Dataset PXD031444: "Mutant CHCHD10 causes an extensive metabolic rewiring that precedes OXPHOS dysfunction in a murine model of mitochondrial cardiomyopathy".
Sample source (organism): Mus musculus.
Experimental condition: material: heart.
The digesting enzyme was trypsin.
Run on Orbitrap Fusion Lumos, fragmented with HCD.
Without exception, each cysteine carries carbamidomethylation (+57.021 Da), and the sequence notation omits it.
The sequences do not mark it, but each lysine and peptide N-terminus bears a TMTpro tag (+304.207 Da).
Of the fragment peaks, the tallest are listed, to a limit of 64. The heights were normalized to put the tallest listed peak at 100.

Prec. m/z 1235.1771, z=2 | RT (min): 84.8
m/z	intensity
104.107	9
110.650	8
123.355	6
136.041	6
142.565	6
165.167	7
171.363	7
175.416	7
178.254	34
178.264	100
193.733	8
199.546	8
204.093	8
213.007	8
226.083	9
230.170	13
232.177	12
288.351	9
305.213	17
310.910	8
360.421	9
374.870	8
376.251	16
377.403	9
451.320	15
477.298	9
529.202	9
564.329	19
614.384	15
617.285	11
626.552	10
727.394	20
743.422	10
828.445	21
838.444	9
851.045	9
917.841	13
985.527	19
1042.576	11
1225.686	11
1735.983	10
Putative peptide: ATSYTITSLIENQEYK
Confidence in the match: near certain, 99%
Molecular formula: C98[13C]14H179N21[15N]4O36
Precursor mass error: +4.1 ppm
Intensity explained: 31%
Backbone bonds with an ion: 10 of 15
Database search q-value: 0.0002
From protein: Titin (Ttn, A2ASS6)
Position in protein: 23602-23617
Organism: Mus musculus
Precursor neutral mass: 2468.340 Da
Residues whose order the peaks leave open: I6-T7, S8-E11, N12-Q13
Fragment assignments: y1 +K = 451.320, y2 +Y = 614.384, y3 +E = 743.422, y5 +NQ = 985.527, b1 +A = 376.251, b2 +T = 477.298, b3 +S = 564.329, b4 +Y = 727.394, b5 +T = 828.445, b7 +IT = 1042.576, tag ion = 305.213